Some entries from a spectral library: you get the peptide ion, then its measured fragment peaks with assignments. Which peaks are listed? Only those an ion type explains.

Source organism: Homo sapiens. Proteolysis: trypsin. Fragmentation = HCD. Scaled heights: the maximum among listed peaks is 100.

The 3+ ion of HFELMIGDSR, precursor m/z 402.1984
[104.054,28] "immonium M"
[110.072,29] "immonium H"
[112.088,2] "immonium R-NH3"
[120.081,6] "immonium F"
[158.093,7] "y1-NH3"
[173.056,2] "int GD"
[175.120,9] "y1"
[244.141,3] "y2-H2O"
[245.125,8] "y2-NH3"
[249.125,2] "int FE-CO"
[257.140,10] "a2"
[262.152,100] "y2"
[277.119,5] "int FE"
[285.135,33] "b2"
[377.178,6] "y3"
[390.202,2] "int FEL"
[396.167,30] "b3-H2O"
[414.178,28] "b3"
[417.172,3] "y4-NH3"
[434.200,44] "y4"
[499.266,8] "a4"
[509.256,3] "b4-H2O"
[527.263,37] "b4"
[530.261,1] "y5-NH3"
[547.284,28] "y5"
[630.310,6] "a5"
[658.301,12] "b5"
[678.321,2] "y6"
Estimated confidence: 99%